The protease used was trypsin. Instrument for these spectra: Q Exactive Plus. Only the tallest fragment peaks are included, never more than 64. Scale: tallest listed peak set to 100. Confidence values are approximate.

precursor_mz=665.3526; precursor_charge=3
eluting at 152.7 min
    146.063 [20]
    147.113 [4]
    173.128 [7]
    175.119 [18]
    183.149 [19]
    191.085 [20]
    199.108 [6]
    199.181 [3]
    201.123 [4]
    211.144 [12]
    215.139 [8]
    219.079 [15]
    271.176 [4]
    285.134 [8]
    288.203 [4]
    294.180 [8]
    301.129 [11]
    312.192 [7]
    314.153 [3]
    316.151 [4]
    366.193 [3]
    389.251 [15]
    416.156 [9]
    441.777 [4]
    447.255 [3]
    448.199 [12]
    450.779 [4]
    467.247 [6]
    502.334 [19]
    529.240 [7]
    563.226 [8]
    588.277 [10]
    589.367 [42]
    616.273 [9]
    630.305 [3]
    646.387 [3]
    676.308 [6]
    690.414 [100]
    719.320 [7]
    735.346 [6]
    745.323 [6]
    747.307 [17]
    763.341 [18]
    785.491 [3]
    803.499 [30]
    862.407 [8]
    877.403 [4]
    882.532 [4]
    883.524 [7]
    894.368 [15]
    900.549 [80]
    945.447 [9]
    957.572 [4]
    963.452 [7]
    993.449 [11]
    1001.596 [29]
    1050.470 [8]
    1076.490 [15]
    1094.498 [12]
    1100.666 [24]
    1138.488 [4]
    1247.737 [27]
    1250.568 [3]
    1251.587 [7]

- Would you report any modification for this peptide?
  None.

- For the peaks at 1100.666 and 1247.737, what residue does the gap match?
  That is a gap of 147.071, so it matches phenylalanine (F) (residue mass 147.068).

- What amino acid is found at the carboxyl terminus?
  Arginine (R).

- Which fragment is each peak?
  - 175.119: y1 +R
- 288.203: y2 +I
- 389.251: y3 +T
- 502.334: y4 +L
- 589.367: y5 +S
- 690.414: y6 +T
- 803.499: y7 +L
- 900.549: y8 +P
- 450.779: y8(2+)
- 1001.596: y9 +T
- 1100.666: y10 +V
- 1247.737: y11 +F
- 219.079: b2 +MS
- 747.307: b6
- 993.449: b8 +FV
- 1094.498: b9 +T
- 271.176: y2-NH3
- 785.491: y7-H2O
- 882.532: y8-H2O
- 883.524: y8-NH3
- 441.777: y8-H2O(2+)
- 314.153: b3-H2O
- 1076.490: b9-H2O
- 191.085: a2
- 719.320: a6
- 173.128: internal SL-CO
- 183.149: internal PL-CO
- 199.108: internal TP
- 201.123: internal SL
- 211.144: internal PL
- 215.139: internal LT
- 285.134: internal HF
- 294.180: internal TPL-H2O
- 301.129: internal YH
- 312.192: internal TPL
- 316.151: internal SLD
- 416.156: internal DYH
- 448.199: internal YHF
- 529.240: internal LDYH
- 563.226: internal DYHF

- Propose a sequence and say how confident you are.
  {"MSLDYHFVTPLTSLTIR": "99%"}

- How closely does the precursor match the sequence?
  The computed m/z is 665.3520; the error is therefore +0.8 ppm.

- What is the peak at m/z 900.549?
  m/z 900.549, ion y8, the last 8 residues (PLTSLTIR), charge 1+.

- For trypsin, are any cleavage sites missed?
  The peptide contains none.

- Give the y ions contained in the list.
  y1, y2, y3, y4, y5, y6, y7, y8, y9, y10 and y11.